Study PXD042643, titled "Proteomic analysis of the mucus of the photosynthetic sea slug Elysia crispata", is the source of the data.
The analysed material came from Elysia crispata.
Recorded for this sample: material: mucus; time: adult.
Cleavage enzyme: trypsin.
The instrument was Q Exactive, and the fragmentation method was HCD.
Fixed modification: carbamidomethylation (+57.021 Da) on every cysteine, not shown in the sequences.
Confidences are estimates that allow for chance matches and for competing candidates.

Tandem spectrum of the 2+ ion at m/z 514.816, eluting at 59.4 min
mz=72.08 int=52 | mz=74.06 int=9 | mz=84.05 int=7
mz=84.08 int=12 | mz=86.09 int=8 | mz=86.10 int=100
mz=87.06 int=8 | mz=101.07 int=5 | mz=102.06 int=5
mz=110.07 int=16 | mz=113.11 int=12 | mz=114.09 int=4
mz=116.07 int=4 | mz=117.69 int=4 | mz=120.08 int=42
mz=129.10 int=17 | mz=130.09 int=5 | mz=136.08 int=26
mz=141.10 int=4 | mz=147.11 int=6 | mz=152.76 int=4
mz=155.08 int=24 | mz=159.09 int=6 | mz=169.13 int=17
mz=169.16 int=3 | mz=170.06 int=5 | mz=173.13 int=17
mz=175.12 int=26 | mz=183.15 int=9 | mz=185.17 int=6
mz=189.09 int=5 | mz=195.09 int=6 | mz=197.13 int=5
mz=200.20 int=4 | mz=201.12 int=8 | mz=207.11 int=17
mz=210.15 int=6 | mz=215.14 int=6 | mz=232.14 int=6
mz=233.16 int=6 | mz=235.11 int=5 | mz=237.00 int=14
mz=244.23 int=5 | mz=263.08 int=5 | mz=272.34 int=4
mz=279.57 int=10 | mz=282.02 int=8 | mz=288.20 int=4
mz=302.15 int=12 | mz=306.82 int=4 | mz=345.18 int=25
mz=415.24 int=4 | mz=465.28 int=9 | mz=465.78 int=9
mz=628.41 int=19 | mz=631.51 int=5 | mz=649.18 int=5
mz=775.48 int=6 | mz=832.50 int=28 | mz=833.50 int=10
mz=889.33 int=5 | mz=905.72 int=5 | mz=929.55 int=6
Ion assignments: 72.08 = immonium V, 86.10 = immonium L/I, 87.06 = immonium N, 120.08 = immonium F, 155.08 = int PG, 169.13 = a(2), 175.12 = y(1), 197.13 = b(2), 288.20 = y(2), 302.15 = int PGF, 415.24 = int PGFI, 465.28 = y(8)^2, 628.41 = y(5), 775.48 = y(6), 832.50 = y(7), 929.55 = y(8)
Peptide: VPGFINILR
Estimated probability: 99%
Molecular formula: C49H81N13O11 | Matched intensity: 49% | Cleavages seen: 6 of 8 | Protein: Uncharacterized protein (RRG08_045732, A0AAE1B117) | Precursor neutral mass: 1027.617 Da | Order taken from the database: I5-I7